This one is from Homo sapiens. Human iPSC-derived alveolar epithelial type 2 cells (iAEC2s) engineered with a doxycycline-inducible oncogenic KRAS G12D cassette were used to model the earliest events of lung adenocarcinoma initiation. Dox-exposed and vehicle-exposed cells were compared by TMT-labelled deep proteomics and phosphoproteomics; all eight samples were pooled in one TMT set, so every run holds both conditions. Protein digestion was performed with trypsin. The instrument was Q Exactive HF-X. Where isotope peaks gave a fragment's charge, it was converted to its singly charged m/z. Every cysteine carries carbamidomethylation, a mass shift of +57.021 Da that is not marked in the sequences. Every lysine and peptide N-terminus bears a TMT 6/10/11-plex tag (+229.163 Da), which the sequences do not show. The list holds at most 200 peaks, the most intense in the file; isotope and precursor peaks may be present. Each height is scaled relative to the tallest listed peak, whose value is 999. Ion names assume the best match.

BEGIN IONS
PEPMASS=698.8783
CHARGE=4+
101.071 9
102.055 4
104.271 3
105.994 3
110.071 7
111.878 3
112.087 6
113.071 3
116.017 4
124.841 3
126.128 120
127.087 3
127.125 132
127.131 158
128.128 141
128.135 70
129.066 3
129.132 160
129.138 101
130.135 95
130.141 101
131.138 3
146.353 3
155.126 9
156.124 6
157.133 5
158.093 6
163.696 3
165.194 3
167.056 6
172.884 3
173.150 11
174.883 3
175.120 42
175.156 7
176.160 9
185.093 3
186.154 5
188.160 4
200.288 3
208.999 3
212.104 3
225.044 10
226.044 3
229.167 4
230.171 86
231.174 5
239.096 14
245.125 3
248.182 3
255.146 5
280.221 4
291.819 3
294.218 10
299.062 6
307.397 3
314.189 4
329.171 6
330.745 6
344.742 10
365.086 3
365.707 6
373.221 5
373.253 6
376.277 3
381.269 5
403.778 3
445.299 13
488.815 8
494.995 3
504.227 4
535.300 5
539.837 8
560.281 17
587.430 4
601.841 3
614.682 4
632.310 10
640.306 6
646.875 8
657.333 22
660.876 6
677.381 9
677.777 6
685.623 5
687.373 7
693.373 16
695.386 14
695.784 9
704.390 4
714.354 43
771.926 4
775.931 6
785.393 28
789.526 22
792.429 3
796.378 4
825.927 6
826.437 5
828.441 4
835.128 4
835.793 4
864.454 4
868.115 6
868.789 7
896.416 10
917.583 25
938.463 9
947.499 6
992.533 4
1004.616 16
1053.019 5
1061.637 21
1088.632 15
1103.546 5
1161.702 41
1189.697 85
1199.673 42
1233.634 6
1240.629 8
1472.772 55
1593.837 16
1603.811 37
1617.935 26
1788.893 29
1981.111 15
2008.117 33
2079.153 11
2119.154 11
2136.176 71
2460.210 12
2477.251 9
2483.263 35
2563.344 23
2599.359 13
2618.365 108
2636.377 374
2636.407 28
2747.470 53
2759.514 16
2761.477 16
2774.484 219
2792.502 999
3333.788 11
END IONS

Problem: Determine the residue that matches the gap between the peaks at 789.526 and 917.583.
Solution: Taking the difference yields 128.057, in agreement with glutamine (Q), residue mass 128.059.

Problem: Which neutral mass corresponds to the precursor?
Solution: 2791.484 Da; that is (m/z − 1.00728) times 4.

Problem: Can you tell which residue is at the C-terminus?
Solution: R (arginine).

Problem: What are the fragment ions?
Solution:
immonium Q	101.071
immonium E	102.055
immonium R-NH3	112.087
reporter ion	126.128
reporter ion	127.125
reporter ion	127.131
reporter ion	128.128
reporter ion	128.135
reporter ion	129.132
reporter ion	129.138
reporter ion	130.135
reporter ion	130.141
reporter ion	131.138
y1-NH3	158.093
y1	175.120
internal PGG	212.104
whole tag	230.171
whole tag isotope	231.174
y2-NH3	245.125
b1²⁺	294.218
y7²⁺	329.171
b2²⁺	344.742
y6	560.281
b1	587.430
y7-NH3	640.306
y7	657.333
b8²⁺	660.876
y13²⁺	693.373
b9-H2O²⁺	695.386
b9²⁺	704.390
y8	714.354
y9	785.393
b3	789.526
b12²⁺	825.927
b4	917.583
y18²⁺	938.463
b5	1004.616
y20²⁺	1053.019
b6	1061.637
y21²⁺	1103.546
a7	1161.702
b7	1189.697
y11	1199.673
y14	1472.772
b11	1593.837
y15	1603.811
y17	1788.893
b13	2008.117
b14	2079.153
b15-NH3	2119.154
b15	2136.176
precursor	2792.502

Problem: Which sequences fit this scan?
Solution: KTTQSGQMSGEGKAGPPGGSSR (confident)

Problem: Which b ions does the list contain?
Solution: b1, b2, b3, b4, b5, b6, b7, b8, b9, b11, b12, b13, b14 and b15.

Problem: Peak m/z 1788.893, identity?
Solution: At m/z 1788.893: y17, corresponding to the last 17 residues (GQMSGEGKAGPPGGSSR), charge 1+.

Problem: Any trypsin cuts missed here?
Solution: 2 left uncut: after K1 and K13.

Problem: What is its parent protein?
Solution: Cleavage and polyadenylation specificity factor subunit 6 (CPSF6, Q16630), residues 173 to 194.